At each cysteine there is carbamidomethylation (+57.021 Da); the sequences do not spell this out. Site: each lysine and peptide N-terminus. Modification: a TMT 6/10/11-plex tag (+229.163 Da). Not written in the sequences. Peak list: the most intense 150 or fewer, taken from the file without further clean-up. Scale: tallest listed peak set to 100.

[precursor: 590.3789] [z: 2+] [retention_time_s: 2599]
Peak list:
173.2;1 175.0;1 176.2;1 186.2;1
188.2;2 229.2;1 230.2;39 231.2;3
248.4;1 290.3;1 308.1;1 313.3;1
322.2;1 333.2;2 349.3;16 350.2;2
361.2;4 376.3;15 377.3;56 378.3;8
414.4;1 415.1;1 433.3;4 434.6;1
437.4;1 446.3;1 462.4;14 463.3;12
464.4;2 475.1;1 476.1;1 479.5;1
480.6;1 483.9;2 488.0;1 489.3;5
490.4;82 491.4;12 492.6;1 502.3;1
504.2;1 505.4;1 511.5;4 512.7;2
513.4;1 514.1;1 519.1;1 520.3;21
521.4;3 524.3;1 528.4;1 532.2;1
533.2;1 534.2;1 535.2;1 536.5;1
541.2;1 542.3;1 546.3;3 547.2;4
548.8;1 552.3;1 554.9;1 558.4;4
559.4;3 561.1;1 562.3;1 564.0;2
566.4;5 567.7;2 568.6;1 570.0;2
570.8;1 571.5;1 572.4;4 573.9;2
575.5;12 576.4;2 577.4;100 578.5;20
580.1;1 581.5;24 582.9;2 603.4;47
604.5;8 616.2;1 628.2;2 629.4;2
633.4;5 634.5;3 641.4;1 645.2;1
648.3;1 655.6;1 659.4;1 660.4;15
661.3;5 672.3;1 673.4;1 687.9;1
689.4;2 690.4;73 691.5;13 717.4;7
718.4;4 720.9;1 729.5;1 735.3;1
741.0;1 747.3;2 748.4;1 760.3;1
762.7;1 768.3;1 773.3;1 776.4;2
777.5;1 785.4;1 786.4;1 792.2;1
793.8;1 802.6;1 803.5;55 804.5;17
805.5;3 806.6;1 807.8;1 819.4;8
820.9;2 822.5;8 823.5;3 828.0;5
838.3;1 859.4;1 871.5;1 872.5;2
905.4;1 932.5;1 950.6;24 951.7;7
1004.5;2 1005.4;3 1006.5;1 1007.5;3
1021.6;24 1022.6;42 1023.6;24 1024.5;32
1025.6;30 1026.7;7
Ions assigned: 349.3 a1; 376.3 y1; 377.3 b1; 378.3 b1 iso1; 462.4 a2; 463.3 y2; 464.4 y2 iso1; 490.4 b2; 491.4 b2 iso1; 520.3 y3; 521.4 y3 iso1; 575.5 a3; 577.4 y4; 578.5 y4 iso1; 581.5 p-H2O^2+; 603.4 b3; 604.5 b3 iso1; 660.4 b4; 661.3 b4 iso1; 690.4 y5; 691.5 y5 iso1; 717.4 b5; 718.4 b5 iso1; 803.5 y6; 804.5 b6; 805.5 b6 iso1
Possible identities:
* FLLGGSK, 99%
Modifications: only the fixed ones; Elemental formula: C50[13C]8H96N10[15N]2O13; Precursor mass error: +0.3 ppm; Explained intensity: 61%; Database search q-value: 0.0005; From protein: Granule associated Rac and RHOG effector protein 1 (GARRE1, O15063); Position in protein: 17-23; Measured neutral mass: 1178.743 Da

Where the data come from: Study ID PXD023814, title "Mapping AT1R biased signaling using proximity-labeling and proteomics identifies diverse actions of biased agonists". The origin of the sample is Homo sapiens. The proteins had been digested by trypsin. The experiment used CID for fragmentation. Low-resolution MS/MS; allow 0.5 m/z on fragment masses.